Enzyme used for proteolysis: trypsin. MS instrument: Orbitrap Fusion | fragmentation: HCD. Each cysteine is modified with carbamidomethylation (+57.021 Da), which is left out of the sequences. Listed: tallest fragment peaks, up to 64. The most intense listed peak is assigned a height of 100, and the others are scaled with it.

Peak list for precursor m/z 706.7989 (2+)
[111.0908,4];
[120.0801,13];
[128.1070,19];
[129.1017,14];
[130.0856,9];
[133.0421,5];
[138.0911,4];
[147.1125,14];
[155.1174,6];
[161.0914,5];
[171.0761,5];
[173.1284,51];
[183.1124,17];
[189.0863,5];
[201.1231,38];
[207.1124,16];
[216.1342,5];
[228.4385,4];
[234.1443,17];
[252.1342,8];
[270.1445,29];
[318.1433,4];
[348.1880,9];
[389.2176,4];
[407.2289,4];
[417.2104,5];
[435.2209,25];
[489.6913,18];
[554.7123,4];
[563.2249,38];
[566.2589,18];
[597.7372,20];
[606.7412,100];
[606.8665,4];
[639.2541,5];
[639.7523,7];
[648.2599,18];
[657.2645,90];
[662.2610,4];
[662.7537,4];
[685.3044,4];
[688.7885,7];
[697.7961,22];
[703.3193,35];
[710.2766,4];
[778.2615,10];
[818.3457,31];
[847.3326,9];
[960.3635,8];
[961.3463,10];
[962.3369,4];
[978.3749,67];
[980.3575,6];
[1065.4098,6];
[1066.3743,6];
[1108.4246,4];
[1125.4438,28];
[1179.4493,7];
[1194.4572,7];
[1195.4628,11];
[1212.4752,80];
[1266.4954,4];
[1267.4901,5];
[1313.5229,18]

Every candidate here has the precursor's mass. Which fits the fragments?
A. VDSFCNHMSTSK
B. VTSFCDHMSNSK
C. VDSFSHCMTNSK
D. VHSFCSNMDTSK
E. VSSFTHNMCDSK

Candidate B. The number of matched b and y ions is 6 for A, 21 for B, 8 for C, 6 for D and 6 for E.

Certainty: 99%
Labelled peaks:
147.1125	y1
234.1443	y2
348.1880	y3
566.2589	y5
703.3193	y6
818.3457	y7
1125.4438	y9
563.2249	y9(2+)
1212.4752	y10
606.7412	y10(2+)
1313.5229	y11
657.2645	y11(2+)
201.1231	b2
435.2209	b4
710.2766	b6
847.3326	b7
978.3749	b8
489.6913	b8(2+)
1065.4098	b9
1179.4493	b10
1266.4954	b11
129.1017	y1-H2O
130.0856	y1-NH3
216.1342	y2-H2O
685.3044	y6-H2O
961.3463	y8-NH3
1108.4246	y9-NH3
554.7123	y9-NH3(2+)
1194.4572	y10-H2O
597.7372	y10-H2O(2+)
648.2599	y11-H2O(2+)
183.1124	b2-H2O
270.1445	b3-H2O
417.2104	b4-H2O
960.3635	b8-H2O
173.1284	a2
407.2289	a4
697.7961	p-H2O(2+)
161.0914	internal-TS-CO
171.0761	internal-TS-H2O
189.0863	internal-TS
120.0801	Imm-F
133.0421	Imm-C(cam)
1267.4901	b11 M+1